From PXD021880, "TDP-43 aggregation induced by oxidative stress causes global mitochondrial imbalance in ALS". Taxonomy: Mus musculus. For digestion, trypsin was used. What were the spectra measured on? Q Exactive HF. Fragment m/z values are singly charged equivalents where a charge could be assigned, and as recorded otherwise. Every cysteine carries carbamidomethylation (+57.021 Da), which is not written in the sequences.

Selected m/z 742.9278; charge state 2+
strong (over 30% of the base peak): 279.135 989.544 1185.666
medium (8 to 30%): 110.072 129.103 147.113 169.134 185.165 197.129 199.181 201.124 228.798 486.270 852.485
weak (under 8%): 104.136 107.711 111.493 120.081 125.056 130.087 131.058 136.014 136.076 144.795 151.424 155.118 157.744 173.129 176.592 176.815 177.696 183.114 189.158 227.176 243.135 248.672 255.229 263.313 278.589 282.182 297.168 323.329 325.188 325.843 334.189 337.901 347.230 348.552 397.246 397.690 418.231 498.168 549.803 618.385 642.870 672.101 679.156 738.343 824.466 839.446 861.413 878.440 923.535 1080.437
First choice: ISVPVHSFASLSLK (0.99)
PTMs: none
Elemental formula: C69H113N17O19
Calculated monoisotopic mass: 1483.8399 Da
Precursor mass error: +0.8 ppm
Share of listed intensity explained: 54%
Cleavages seen: 8 of 13
From protein: Peripherin (Prph, P15331)
Residues: 411-424
Fragment annotation:
ion	m/z
y1	147.113
y3	347.230
y6	618.385
y8	852.485
y9	989.544
y11	1185.666
y12^2	642.870
b2	201.124
b4	397.246
y1-18	129.103
y1-17	130.087
y8-17^2	418.231
y9-18^2	486.270
b2-18	183.114
b3-18	282.182
a2	173.129
int VP-28	169.134
int VP	197.129
int PVH	334.189
immonium H	110.072
immonium F	120.081